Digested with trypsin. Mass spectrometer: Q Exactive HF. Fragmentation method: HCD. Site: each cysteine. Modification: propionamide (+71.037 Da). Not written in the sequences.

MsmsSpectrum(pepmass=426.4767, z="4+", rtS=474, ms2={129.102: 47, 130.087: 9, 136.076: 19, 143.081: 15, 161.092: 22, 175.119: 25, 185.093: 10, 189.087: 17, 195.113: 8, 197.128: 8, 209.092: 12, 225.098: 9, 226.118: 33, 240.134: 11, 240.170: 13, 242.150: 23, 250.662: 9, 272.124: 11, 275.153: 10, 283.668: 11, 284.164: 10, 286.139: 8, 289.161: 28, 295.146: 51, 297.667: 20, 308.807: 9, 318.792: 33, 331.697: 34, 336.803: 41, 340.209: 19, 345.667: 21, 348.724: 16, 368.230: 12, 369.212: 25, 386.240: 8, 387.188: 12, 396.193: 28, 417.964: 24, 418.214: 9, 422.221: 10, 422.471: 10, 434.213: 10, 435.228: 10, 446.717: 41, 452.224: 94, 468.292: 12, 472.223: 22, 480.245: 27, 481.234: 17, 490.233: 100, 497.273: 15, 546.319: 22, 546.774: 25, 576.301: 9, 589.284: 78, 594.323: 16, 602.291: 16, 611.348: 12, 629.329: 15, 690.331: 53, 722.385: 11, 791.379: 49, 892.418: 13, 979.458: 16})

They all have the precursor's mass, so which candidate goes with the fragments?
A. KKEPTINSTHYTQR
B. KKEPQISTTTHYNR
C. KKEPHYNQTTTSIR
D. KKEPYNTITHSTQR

Answer: B
Matched b and y ions: 6 for A, 18 for B, 4 for C and 4 for D.

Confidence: 0.99
Fragment matches:
* 175.119 = y1
* 289.161 = y2
* 452.224 = y3
* 589.284 = y4
* 295.146 = y4 2+
* 690.331 = y5
* 345.667 = y5 2+
* 791.379 = y6
* 396.193 = y6 2+
* 892.418 = y7
* 446.717 = y7 2+
* 979.458 = y8
* 490.233 = y8 2+
* 546.774 = y9 2+
* 129.102 = b2 2+
* 386.240 = b3
* 242.150 = b4 2+
* 611.348 = b5
* 434.213 = y3-H2O
* 387.188 = y6-H2O 2+
* 602.291 = y10-NH3 2+
* 240.170 = b2-NH3
* 368.230 = b3-H2O
* 369.212 = b3-NH3
* 594.323 = b5-NH3
* 297.667 = b5-NH3 2+
* 422.221 = parent-NH3 4+
* 161.092 = int. ST-CO
* 189.087 = int. ST
* 226.118 = int. PQ
* 136.076 = imm Y
* 422.471 = parent-NH3 4+ M+1